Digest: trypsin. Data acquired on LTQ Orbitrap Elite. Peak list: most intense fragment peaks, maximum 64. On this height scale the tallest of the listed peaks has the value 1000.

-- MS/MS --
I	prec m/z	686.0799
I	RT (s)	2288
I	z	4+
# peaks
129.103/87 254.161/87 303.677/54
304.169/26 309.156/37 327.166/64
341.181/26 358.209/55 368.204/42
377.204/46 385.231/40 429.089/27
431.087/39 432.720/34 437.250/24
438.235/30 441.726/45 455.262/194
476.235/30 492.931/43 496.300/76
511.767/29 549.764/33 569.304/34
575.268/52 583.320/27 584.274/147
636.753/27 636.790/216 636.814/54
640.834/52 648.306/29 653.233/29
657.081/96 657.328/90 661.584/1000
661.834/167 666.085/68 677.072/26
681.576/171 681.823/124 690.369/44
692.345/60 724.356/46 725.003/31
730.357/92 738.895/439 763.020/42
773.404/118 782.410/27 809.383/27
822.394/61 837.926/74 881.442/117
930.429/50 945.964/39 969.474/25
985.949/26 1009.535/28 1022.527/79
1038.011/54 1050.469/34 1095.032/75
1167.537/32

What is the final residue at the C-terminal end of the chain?
Lysine (K).

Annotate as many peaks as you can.
  358.209 y3+ +PNK
  455.262 y4+ +P
  569.304 y5+ +N
  1009.535 y9+
  583.320 y10++ +R
  640.834 y11++ +D
  690.369 y12++ +V
  738.895 y13++ +P
  492.931 y13+++
  822.394 y14++ +S(+79.97)
  930.429 y16++ +SE
  254.161 b2+ +RP
  368.204 b3+ +N
  496.300 b4+ +K
  377.204 b6++ +QE
  441.726 b7++ +E
  969.474 b8+ +S
  549.764 b9++ +E
  648.306 b16+++
  725.003 b18+++ +TE
  763.020 b19+++ +N
  129.103 y1-H2O+
  341.181 y3-NH3+
  437.250 y4-H2O+
  438.235 y4-NH3+
  773.404 y14-H3PO4++
  837.926 y15-H3PO4++
  881.442 y16-H3PO4++
  945.964 y17-H3PO4++
  985.949 y17-H2O++
  1050.469 y18-H2O++
  303.677 b5-H2O++
  304.169 b5-NH3++
  432.720 b7-H2O++
  476.235 b8-H2O++
  1167.537 b10-H3PO4+
  584.274 b10-H3PO4++
  1038.011 b18-H3PO4++
  1095.032 b19-H3PO4++
  661.584 precursor-H3PO4++++
  681.576 precursor-H2O++++
  681.823 precursor-NH3++++
  309.156 int. NPP
  661.834 precursor-H3PO4++++ isotope

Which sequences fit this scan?
RPNKQEESES(+79.97)PVDRPLTENPPNK
Confidence: 99%